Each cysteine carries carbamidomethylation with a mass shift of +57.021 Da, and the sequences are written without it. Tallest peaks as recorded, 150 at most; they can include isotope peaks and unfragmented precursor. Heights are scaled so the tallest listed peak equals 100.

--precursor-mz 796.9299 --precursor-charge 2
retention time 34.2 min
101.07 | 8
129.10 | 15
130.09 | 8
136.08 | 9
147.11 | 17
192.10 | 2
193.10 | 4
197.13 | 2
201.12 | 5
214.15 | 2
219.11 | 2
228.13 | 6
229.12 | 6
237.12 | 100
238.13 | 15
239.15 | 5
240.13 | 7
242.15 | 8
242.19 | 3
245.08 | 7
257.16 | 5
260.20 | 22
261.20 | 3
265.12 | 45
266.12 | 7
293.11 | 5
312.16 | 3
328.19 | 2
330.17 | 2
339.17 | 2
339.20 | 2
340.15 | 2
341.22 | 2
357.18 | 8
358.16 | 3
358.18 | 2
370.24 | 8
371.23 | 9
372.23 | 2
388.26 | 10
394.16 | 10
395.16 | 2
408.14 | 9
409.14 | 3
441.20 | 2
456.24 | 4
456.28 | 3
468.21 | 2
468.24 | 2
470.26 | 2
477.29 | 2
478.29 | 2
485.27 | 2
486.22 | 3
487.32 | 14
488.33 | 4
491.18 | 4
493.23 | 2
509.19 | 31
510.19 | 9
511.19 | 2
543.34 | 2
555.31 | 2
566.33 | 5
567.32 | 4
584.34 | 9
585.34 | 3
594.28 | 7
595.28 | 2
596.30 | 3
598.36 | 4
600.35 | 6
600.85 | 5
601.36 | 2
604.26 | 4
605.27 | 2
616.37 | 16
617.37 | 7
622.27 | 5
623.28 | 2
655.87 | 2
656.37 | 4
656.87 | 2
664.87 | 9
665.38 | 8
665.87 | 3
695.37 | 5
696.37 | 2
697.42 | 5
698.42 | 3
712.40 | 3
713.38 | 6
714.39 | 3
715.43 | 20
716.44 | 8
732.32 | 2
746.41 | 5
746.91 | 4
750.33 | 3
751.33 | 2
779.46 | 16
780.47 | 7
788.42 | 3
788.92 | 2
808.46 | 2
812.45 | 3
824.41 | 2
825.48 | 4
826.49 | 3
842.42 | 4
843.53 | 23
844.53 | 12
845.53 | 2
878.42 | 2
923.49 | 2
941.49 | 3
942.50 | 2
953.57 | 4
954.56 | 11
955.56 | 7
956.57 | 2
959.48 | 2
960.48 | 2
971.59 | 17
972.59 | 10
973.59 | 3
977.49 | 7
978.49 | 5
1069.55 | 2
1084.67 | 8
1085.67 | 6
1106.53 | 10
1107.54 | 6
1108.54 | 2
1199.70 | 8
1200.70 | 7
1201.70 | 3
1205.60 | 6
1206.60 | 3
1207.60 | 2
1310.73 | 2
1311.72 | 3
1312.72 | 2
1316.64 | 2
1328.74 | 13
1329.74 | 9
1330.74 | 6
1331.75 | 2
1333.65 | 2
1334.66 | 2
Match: TYEDIQKVEVQLK [0.99]
Modifications: none
Formula: C71H117N17O24
Error: -0.3 ppm
Explained intensity: 86%
Bond coverage: 12 of 12
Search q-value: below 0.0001
From protein: Probable sigma-54 modulation protein (raiA, A0A0H5B653)
Taxon: Prevotella intermedia
Observed mass: 1591.845 Da
Explained peaks:
237.12  a(2)
265.12  b(2)
509.19  b(4)
843.53  y(7)
260.20  y(2)
715.43  y(6)
147.11  y(1)
971.59  y(8)
616.37  y(5)
129.10  y(1)-H2O
238.13  a(2) isotope
487.32  y(4)
1328.74  y(11)
844.53  y(7) isotope
954.56  y(8)-NH3
1106.53  b(9)
388.26  y(3)
972.59  y(8) isotope
394.16  b(3)
1329.74  y(11) isotope
664.87  y(11)++
510.19  b(4) isotope
371.23  y(3)-NH3
136.08  immonium Y
408.14  internal YED
101.07  immonium Q
716.44  y(6) isotope
665.38  y(11)++ isotope
130.09  y(1)-NH3
1084.67  y(9)
357.18  internal DIQ
1199.70  y(10)
370.24  y(3)-H2O
242.15  internal IQ
594.28  a(5)
955.56  y(8)-NH3 isotope
977.49  b(8)
1200.70  y(10) isotope
245.08  internal ED
266.12  b(2) isotope
617.37  y(5) isotope
1205.60  b(10)
1085.67  y(9) isotope
229.12  internal DI
1330.74  y(11) 2nd isotope
1107.54  b(9) isotope
600.35  y(10)++
228.13  internal VQ
257.16  internal QK
293.11  internal YE
201.12  internal DI-CO
746.41  y(12)++
978.49  b(8) isotope
600.85  y(10)++ isotope
697.42  y(6)-H2O
622.27  b(5)
488.33  y(4) isotope
604.26  b(5)-H2O
953.57  y(8)-H2O
656.37  y(11)-H2O++ isotope
456.24  internal VEVQ
746.91  y(12)++ isotope
491.18  b(4)-H2O
598.36  y(5)-H2O
1206.60  b(10) isotope
665.87  y(11)++ 2nd isotope
698.42  y(6)-H2O isotope
973.59  y(8) 2nd isotope
1201.70  y(10) 2nd isotope
750.33  b(6)
456.28  internal KVEV
486.22  internal EDIQ
788.42  prec-NH3++
261.20  y(2) isotope
358.16  internal EDI
1311.72  y(11)-NH3
242.19  y(2)-H2O
409.14  internal YED isotope
1334.66  b(11) isotope
959.48  b(8)-H2O
623.28  b(5) isotope
845.53  y(7) 2nd isotope
655.87  y(11)-H2O++
656.87  y(11)-H2O++ 2nd isotope
395.16  b(3) isotope
477.29  y(8)-H2O++
1310.73  y(11)-H2O
595.28  a(5) isotope
732.32  b(6)-H2O
1333.65  b(11)
878.42  b(7)
960.48  b(8)-H2O isotope
341.22  internal VQL
1312.72  y(11)-NH3 isotope
788.92  prec-NH3++ isotope
214.15  internal IQ-CO
1108.54  b(9) 2nd isotope
605.27  b(5)-H2O isotope
1207.60  b(10) 2nd isotope
1331.75  y(11) 3rd isotope
1316.64  b(11)-NH3
956.57  y(8)-NH3 2nd isotope
485.27  internal DIQK
340.15  internal EDI-H2O
372.23  y(3)-NH3 isotope
511.19  b(4) 2nd isotope
328.19  internal VEV
470.26  internal EVQL
751.33  b(6) isotope
601.36  y(10)++ 2nd isotope
358.18  internal DIQ isotope

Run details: The sample was prepared from Prevotella intermedia ATCC 25611 = DSM 20706. Experimental condition: strain: ATCC 25611; medium: brain-heart infusion and tryptic soy broth with hemin, vitamin K and cysteine; time: 24 h growth. The peptides result from digestion with trypsin. What were the spectra measured on? Orbitrap Fusion Lumos.